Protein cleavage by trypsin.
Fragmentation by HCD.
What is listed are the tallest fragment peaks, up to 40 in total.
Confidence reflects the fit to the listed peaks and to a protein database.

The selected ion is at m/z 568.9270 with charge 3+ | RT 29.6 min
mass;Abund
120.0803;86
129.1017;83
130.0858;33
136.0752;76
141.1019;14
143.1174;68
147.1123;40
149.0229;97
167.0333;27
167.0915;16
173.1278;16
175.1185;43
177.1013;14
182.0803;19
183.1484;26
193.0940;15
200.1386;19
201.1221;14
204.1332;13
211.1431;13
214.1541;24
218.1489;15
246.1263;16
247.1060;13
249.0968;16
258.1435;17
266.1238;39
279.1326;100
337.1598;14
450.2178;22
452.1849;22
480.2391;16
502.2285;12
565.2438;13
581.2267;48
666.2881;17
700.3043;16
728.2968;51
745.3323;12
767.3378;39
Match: (cam)-AHADEFPLTTDSSEK
Confidence: low
Other contenders: AH(cam)ADEFPLTTDSSEK - very low
These differ only in where the modification sits.
Neutral mass: 1703.759 Da
Fragment annotation (top candidate):
120.0803 F immonium
129.1017 y_1-H2O+
130.0858 y_1-NH3+
147.1123 y_1+
258.1435 y_2-H2O+
266.1238 b_2+
337.1598 b_3+
450.2178 y_4+
452.1849 b_4+
480.2391 y_9-H2O++
565.2438 y_5+
581.2267 b_5+
666.2881 y_6+
700.3043 a_6+
728.2968 b_6+
767.3378 y_7+